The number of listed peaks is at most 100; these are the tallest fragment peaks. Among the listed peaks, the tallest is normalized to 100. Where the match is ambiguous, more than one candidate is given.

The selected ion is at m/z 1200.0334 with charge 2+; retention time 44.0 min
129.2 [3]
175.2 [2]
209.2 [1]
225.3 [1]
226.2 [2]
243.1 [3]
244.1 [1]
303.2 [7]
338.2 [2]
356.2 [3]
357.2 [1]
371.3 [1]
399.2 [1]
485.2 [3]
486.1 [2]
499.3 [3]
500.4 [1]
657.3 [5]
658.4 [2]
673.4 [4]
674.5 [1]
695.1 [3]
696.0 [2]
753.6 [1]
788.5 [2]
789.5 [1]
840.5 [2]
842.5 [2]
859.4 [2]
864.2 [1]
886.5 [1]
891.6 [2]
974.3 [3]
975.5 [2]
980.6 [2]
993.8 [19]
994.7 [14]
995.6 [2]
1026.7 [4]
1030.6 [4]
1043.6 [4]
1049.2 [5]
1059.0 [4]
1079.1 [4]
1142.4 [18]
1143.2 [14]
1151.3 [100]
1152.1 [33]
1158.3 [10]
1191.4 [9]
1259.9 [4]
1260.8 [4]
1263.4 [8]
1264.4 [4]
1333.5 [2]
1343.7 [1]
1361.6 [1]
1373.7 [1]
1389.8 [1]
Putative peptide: NKLEGDSDVDS[Phospho]ELEDRVDGVK - 75% / NKLEGDS[Phospho]DVDSELEDRVDGVK - 15%
Protein match: Unconventional myosin-XVIIIa (Myo18a, Q9JMH9)
Residues: 1960-1980
Taxon: Mus musculus
Measured neutral mass: 2398.052 Da
What each peak is for the leading candidate: 1151.3 = prec-H3PO4²⁺, 1142.4 = b11-H3PO4, 303.2 = y3, 657.3 = b6, 1030.6 = y9, 673.4 = y6, 1079.1 = y19²⁺, 485.2 = b4, 356.2 = b3, 499.3 = y5-H2O, 243.1 = b2, 129.2 = y1-H2O, 788.5 = y7, 226.2 = b2-NH3, 338.2 = b3-H2O, 658.4 = b6+i, 859.4 = b8, 674.5 = y6+i, 1343.7 = y12-H3PO4, 357.2 = b3+i, 789.5 = y7+i

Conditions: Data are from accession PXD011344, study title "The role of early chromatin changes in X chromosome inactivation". The sample originates from Mus musculus. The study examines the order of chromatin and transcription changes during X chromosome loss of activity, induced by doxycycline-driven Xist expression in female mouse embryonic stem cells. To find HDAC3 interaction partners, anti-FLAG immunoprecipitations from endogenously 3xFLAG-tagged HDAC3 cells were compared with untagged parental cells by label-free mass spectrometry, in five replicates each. Conditions of this sample: strain: TX1072 female embryonic stem cell line or derived clone; material: embryonic stem cell nuclear extract; extract: anti-FLAG immunoprecipitation, on-bead digest. Protein digestion was performed with trypsin. Acquired on Orbitrap Fusion with HCD. Fragments were measured at unit resolution, so match them within 0.5 m/z.